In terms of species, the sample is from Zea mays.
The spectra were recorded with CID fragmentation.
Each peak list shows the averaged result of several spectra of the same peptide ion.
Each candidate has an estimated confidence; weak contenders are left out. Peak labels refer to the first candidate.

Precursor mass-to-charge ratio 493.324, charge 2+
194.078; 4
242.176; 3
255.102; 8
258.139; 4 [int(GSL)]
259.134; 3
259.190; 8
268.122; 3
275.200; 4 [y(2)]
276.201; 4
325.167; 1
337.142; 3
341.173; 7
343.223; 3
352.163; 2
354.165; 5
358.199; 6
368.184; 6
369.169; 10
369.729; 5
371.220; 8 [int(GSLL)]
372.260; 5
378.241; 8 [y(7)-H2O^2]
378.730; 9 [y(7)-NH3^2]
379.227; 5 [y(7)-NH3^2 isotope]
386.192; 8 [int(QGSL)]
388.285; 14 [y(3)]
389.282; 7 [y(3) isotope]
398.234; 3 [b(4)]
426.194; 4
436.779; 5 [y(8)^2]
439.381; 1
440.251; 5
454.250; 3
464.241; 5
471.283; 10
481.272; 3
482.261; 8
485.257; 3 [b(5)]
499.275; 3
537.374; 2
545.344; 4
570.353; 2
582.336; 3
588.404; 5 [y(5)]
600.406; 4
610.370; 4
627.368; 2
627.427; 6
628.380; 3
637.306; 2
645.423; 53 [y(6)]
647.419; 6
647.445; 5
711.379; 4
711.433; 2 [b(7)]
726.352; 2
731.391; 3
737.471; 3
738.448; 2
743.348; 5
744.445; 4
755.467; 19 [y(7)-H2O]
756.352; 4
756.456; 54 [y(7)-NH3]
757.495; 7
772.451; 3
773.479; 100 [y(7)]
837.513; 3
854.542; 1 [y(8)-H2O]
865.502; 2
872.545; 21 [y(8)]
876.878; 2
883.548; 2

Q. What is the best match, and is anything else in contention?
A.
  LVQGSLLKK, confident, 99%

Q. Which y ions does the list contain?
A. y2, y3, y5, y6, y7 and y8.

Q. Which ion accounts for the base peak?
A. The m/z 773.479 peak is y(7), meaning the last 7 residues (QGSLLKK), charge 1+.